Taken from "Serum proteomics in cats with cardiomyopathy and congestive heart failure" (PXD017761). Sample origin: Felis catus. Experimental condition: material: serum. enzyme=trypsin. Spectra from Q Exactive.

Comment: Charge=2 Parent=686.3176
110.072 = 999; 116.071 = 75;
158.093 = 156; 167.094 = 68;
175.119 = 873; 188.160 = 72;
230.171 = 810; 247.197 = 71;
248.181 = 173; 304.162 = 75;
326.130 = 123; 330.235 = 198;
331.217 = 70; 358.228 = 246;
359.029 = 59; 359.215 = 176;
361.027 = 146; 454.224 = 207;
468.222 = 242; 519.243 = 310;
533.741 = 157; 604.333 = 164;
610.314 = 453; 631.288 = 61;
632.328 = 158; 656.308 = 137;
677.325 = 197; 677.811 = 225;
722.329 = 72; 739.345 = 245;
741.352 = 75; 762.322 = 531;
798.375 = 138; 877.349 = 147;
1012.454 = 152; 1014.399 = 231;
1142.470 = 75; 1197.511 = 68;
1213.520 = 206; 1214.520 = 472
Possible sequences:
1. (tmt)-QHDMGHMMR | 99%
Modified residues: a TMT 6/10/11-plex tag on the N-terminus
Calculated mass: 1370.6209 Da
Cleavages seen: 8 of 8
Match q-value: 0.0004
Source protein: Fibronectin (FN1, A0ABI7ZUC0)
Location: 487-495
Organism: Felis catus
Residues whose order the peaks leave open: none
Annotated peaks: 110.072 -> imm. H, 175.119 -> y(1)+, 230.171 -> intact tag, 762.322 -> y(6)+, 610.314 -> b(3)+, 358.228 -> b(1)+, 468.222 -> b(6)++, 1014.399 -> y(8)+, 677.811 -> precursor-NH3++, 330.235 -> a(1)+, 533.741 -> b(7)++, 158.093 -> y(1)-NH3+, 877.349 -> y(7)+, 798.375 -> b(5)+, 326.130 -> internal-MGH, 741.352 -> b(4)+, 1197.511 -> b(8)+, 631.288 -> y(5)+